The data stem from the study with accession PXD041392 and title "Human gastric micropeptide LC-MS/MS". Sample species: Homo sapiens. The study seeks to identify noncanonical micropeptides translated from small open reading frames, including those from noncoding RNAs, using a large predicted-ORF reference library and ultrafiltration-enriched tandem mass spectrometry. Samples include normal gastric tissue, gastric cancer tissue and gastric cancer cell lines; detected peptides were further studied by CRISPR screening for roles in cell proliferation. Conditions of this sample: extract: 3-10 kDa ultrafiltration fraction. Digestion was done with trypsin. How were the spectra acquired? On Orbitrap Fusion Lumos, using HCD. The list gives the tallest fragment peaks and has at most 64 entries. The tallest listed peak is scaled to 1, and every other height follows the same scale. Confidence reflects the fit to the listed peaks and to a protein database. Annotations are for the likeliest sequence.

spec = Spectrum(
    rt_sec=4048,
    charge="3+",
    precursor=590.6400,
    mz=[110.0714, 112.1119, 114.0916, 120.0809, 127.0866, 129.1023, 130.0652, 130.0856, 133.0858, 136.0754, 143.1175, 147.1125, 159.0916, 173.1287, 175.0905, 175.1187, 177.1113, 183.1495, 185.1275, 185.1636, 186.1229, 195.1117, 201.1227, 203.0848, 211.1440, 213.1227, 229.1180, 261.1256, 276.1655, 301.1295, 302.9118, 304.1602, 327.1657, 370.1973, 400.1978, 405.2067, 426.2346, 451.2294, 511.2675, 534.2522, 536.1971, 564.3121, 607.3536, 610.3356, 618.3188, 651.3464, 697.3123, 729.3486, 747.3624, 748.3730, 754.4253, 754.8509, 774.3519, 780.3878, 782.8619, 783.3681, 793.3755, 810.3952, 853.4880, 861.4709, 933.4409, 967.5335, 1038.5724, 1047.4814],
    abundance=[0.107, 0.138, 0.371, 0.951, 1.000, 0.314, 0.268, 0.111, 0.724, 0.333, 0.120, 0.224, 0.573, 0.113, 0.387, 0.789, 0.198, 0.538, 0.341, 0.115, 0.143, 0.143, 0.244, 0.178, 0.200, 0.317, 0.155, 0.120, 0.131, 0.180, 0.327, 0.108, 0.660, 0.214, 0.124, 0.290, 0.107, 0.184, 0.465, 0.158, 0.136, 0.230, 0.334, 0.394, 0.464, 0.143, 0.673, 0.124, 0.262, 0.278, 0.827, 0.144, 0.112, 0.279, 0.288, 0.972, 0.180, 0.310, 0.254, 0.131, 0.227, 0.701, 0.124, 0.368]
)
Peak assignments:
* 175.12 = y1
* 304.16 = y2
* 405.21 = y3
* 618.32 = y5
* 747.36 = y6
* 933.44 = y7
* 1047.48 = y8
* 780.39 = y12(2+)
* 211.14 = b2
* 511.27 = b4
* 610.34 = b5
* 729.35 = y6-18
* 183.15 = a2
* 400.20 = internal-WNV
* 159.09 = Imm-W
Best candidate: [Delta:H(2)C(2)]-AIWNVINWENVTER (highly likely, 85%); else none of these (less likely, 15%)
Mods: an acetaldehyde adduct on the N-terminus
Calculated mass: 1768.8897 Da
Matched intensity: 26%
Cleavages seen: 10 of 13
Measured neutral mass: 1768.898 Da
Residues the ladder does not order: A1-I2, W3-N4, N10-V11